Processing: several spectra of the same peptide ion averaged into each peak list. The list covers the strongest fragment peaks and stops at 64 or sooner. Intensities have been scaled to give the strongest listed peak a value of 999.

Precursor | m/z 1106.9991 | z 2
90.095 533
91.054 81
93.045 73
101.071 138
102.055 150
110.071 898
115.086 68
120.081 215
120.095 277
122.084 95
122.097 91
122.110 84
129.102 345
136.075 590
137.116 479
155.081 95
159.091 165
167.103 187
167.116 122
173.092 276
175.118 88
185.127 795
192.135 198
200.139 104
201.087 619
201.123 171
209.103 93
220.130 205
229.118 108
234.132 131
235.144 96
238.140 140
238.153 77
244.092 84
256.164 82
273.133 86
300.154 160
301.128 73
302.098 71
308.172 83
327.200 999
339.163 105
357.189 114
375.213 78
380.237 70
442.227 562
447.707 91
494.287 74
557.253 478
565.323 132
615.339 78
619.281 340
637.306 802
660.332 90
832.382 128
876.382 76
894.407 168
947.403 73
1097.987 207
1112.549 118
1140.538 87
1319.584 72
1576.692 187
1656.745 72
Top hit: R[Label:13C(6)15N(4)]AHFDAGEFVQSWDDDAAR[Label:13C(6)15N(4)]
Confidence: almost certain, 99%
Other contenders: n/a
Calculated mass: 2211.9837 Da; Protein match: Hydrogenase-1 small chain (hyaA, P69739); Location: 238-256
Fragment matches: 101.07 -> Q immonium; 102.06 -> E immonium; 110.07 -> H immonium; 120.08 -> F immonium; 159.09 -> W immonium; 167.12 -> y1-H2O; 185.13 -> y1; 209.10 -> internal-AH; 238.15 -> b2; 244.09 -> internal-DAG; 256.16 -> y2; 302.10 -> internal-DDA; 327.20 -> y3; 375.21 -> b3; 442.23 -> y4; 557.25 -> y5; 637.31 -> b5; 894.41 -> b8; 1097.99 -> precursor-H2O++; 1112.55 -> a10; 1140.54 -> b10; 1319.58 -> y11; 1576.69 -> y14; 1656.75 -> b14

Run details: The origin of the sample is Escherichia coli. Dissociation method: HCD.